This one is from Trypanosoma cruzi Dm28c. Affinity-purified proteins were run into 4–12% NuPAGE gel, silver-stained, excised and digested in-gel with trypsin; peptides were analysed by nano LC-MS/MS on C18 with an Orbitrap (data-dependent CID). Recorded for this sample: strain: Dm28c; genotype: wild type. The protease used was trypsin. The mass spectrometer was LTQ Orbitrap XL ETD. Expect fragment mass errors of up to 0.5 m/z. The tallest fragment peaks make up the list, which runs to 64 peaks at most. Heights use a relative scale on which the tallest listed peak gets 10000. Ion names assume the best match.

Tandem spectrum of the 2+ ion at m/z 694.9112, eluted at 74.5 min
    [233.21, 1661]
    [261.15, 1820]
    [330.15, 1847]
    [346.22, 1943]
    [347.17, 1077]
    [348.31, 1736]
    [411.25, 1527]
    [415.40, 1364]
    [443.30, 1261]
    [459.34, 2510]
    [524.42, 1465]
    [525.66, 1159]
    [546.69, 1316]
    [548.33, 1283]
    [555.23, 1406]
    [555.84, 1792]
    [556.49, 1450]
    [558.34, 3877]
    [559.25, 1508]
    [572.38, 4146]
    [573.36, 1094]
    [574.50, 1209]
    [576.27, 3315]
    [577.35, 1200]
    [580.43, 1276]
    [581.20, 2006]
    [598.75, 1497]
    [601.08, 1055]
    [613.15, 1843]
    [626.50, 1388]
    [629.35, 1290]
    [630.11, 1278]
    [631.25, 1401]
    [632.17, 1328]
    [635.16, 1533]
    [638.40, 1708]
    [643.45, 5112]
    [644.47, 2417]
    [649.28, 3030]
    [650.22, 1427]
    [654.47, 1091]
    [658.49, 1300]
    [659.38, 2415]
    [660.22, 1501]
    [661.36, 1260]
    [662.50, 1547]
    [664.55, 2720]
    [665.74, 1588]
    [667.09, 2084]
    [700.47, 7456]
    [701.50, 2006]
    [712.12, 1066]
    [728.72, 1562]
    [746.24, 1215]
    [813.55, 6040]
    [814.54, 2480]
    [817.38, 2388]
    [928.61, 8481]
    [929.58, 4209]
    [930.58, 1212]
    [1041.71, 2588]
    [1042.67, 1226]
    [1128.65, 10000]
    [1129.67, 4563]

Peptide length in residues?
14 residues in total.

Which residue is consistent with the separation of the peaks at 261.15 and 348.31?
That is a gap of 87.16, so it matches serine (S) (residue mass 87.03).

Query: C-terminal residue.
K, that is, lysine.

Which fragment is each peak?
1128.65: y12; 928.61: y10; 700.47: y8; 813.55: y9; 643.45: y7; 1129.67: y12 isotope; 929.58: y10 isotope; 572.38: y6; 558.34: b5-H2O; 576.27: b5; 1041.71: y11; 459.34: y5; 814.54: y9 isotope; 644.47: y7 isotope; 817.38: b8; 701.50: y8 isotope; 346.22: y4; 330.15: b3-H2O; 261.15: b2; 348.31: b3; 638.40: y13++; 233.21: a2; 559.25: b5-H2O isotope; 548.33: a5; 443.30: b4-H2O; 1042.67: y11 isotope; 577.35: b5 isotope; 573.36: y6 isotope

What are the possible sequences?
- IFSLDLGALIAGAK - near certain, 99%

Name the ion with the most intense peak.
m/z 1128.65 is labelled y12, which refers to the last 12 residues (SLDLGALIAGAK), charge 1+.

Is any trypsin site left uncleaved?
The peptide contains none.

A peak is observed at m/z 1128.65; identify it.
m/z 1128.65, ion y12, the last 12 residues (SLDLGALIAGAK), charge 1+.

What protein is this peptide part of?
ATP-dependent Clp protease subunit (TCDM_12171, V5AYJ4), residues 236 to 249.